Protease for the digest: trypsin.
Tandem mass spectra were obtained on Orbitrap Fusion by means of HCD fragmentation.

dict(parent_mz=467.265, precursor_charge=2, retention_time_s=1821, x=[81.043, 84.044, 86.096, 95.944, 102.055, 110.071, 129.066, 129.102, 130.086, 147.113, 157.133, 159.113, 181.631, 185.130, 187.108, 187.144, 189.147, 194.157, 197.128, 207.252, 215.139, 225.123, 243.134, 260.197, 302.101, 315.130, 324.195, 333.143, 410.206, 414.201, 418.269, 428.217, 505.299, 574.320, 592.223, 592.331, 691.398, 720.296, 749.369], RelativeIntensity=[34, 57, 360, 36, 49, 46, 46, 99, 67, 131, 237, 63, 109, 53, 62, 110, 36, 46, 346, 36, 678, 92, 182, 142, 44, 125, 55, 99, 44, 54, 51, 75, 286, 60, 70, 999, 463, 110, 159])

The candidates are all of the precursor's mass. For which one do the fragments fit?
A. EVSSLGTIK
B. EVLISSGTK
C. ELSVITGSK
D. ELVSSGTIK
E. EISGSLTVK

Option: D; peptide: ELVSSGTIK. Ion matches (b and y): 3 for A, 2 for B, 4 for C, 7 for D and 3 for E.

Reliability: very strong, 99%
Peak identities: 592.33 -> y6 | 215.14 -> a2 | 691.40 -> y7 | 86.10 -> Imm-L/I | 505.30 -> y5 | 243.13 -> b2 | 260.20 -> y2 | 147.11 -> y1 | 333.14 -> int. SSGT | 129.10 -> y1-H2O | 225.12 -> b2-H2O | 130.09 -> y1-NH3 | 159.11 -> int. VS-CO | 187.11 -> int. VS | 574.32 -> y6-H2O | 84.04 -> Imm-E-H2O | 324.20 -> b3-H2O | 418.27 -> y4 | 102.06 -> a1